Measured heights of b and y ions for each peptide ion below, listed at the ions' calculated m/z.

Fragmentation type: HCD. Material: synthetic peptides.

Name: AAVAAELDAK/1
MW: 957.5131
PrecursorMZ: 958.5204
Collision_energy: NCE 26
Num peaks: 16
143.081 2 b_2
147.113 2 y_1
218.150 18 y_2
242.150 24 b_3
313.187 39 b_4
333.177 34 y_3
384.224 45 b_5
446.261 78 y_4
513.267 100 b_6
575.304 42 y_5
626.351 46 b_7
646.341 45 y_6
717.378 43 y_7
741.378 90 b_8
812.415 35 b_9
816.446 23 y_8

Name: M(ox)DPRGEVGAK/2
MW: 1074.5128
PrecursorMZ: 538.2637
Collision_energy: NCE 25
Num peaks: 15
147.113 3 y_1
218.150 1 y_2
263.070 2 b_2
275.171 2 y_3
374.240 4 y_4
407.233 100 y_8++
429.692 1 b_8++
465.211 1 b_9++
560.304 1 y_6
702.288 4 b_6
716.405 1 y_7
801.356 1 b_7
813.458 2 y_8
858.377 1 b_8
929.415 5 b_9

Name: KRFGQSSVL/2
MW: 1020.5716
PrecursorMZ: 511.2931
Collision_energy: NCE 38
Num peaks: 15
132.102 73 y_1
231.170 46 y_2
245.150 6 b_4++
285.203 21 b_2
309.180 12 b_5++
352.696 29 b_6++
396.212 45 b_7++
445.746 7 b_8++
489.293 16 b_4
617.352 75 b_5
704.384 39 b_6
737.383 2 y_7
791.416 100 b_7
890.484 26 b_8
893.484 6 y_8

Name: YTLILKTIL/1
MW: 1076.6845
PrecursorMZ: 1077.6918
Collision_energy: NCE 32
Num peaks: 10
265.118 28 b_2
378.202 91 b_3
474.329 46 y_4
491.286 100 b_4
587.413 20 y_5
604.370 31 b_5
700.497 5 y_6
732.465 11 b_6
833.513 81 b_7
946.597 21 b_8

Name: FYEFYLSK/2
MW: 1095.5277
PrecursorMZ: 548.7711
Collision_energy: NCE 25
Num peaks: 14
147.113 2 y_1
234.145 8 y_2
311.139 33 b_2
347.229 5 y_3
393.705 1 y_6++
440.182 11 b_3
475.237 5 y_7++
510.292 7 y_4
587.250 1 b_4
657.361 24 y_5
750.313 1 b_5
786.403 100 y_6
863.397 1 b_6
949.467 28 y_7

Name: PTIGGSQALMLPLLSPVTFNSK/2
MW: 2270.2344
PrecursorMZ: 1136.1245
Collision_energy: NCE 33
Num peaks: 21
199.108 18 b_2
234.145 6 y_2
312.192 6 b_3
348.188 11 y_3
369.213 5 b_4
495.256 24 y_4
513.267 7 b_6
596.304 30 y_5
641.325 10 b_7
712.362 23 b_8
792.425 64 y_7
825.446 19 b_9
879.457 41 y_8
956.487 17 b_10
992.541 12 y_9
1069.571 14 b_11
1202.678 100 y_11
1315.762 24 y_12
1446.802 18 y_13
1559.887 10 y_14
1630.924 6 y_15